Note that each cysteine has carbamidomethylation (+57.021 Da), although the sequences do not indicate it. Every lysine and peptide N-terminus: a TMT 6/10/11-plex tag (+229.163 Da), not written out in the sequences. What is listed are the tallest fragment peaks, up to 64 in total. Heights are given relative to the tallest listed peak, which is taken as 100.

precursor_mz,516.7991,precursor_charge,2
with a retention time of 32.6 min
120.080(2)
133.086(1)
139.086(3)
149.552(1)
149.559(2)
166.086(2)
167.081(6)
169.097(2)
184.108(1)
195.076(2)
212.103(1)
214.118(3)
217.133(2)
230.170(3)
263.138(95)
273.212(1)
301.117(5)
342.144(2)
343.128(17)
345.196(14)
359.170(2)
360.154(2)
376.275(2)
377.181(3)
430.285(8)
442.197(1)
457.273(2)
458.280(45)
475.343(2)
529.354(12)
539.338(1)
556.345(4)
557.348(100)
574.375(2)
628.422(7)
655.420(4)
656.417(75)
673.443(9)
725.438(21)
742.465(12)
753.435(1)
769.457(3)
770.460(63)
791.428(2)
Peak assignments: 166.086: y1 +F; 263.138: y2 +P; 377.181: y3 +N; 345.196: b1 +D; 458.280: b2 +L; 557.348: b3 +V; 656.417: b4 +V; 770.460: b5 +N; 359.170: y3-H2O; 360.154: y3-NH3; 539.338: b3-H2O; 753.435: b5-NH3; 430.285: a2; 529.354: a3; 628.422: a4; 742.465: a5; 184.108: NP-CO internal; 212.103: NP internal; 214.118: VN internal; 120.080: F immonium; 230.170: cleaved tag
Interpretation: DLVVNPF (confidence 0.99)
Mods: only the fixed ones
Molecular formula: C46[13C]4H78N9[15N]O13
Precursor error: -1.7 ppm
Bonds covered: 6 of 6
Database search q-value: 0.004
Source protein: Putative rho-GTPase-activating protein (CTHT_0029220, G0S834)
Residues whose order the peaks leave open: none

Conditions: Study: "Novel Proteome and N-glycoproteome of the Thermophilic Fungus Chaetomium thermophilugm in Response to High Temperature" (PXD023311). Biological source: Thermochaetoides thermophila. Conditions of this sample: strain: CGMCC 3.17990; material: mycelium; medium: CCM medium; time: 3 days growth; temperature: 30, 50 and 55 °C mixed in one TMT set; fraction: 1. Proteins were cut into peptides with trypsin. Acquisition: HCD on Q Exactive Plus.